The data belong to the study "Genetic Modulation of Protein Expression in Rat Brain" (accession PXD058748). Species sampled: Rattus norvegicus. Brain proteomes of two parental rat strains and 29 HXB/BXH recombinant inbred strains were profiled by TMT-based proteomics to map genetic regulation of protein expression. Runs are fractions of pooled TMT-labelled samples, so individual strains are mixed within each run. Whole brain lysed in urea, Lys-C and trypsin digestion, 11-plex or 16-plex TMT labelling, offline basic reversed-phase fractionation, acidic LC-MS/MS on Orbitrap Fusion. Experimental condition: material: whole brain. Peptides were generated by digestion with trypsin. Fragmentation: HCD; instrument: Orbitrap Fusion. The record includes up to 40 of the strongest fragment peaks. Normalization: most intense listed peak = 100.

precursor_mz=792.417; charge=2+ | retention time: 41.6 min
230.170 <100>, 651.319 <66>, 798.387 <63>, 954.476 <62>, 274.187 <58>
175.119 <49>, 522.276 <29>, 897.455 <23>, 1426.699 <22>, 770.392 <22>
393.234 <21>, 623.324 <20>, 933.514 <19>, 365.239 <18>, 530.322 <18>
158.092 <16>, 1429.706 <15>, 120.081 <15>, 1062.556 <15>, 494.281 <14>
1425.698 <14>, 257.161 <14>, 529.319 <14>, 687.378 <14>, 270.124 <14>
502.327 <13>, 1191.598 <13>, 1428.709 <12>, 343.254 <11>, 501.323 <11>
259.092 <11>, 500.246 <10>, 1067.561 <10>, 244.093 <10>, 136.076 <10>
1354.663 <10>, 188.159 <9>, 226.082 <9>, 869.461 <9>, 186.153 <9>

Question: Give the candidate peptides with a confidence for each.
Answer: [TMT6plex]-YEEFVGLNEVR (firm)

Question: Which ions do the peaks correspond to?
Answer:
* 120.081 = imm(F)
* 136.076 = imm(Y)
* 158.092 = y(1)-NH3+
* 175.119 = y(1)+
* 226.082 = int NE-H2O
* 230.170 = cleaved tag
* 244.093 = int NE
* 257.161 = y(2)-NH3+
* 259.092 = int EE
* 274.187 = y(2)+
* 365.239 = a(1)+
* 393.234 = b(1)+
* 494.281 = a(2)+
* 500.246 = y(4)-NH3+
* 522.276 = b(2)+
* 623.324 = a(3)+
* 651.319 = b(3)+
* 687.378 = y(6)+
* 770.392 = a(4)+
* 798.387 = b(4)+
* 869.461 = a(5)+
* 897.455 = b(5)+
* 933.514 = y(8)+
* 954.476 = b(6)+
* 1062.556 = y(9)+
* 1067.561 = b(7)+
* 1191.598 = y(10)+

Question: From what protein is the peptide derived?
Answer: Mitochondrial potassium channel (Ccdc51, Q5PPN7), residues 86 to 96.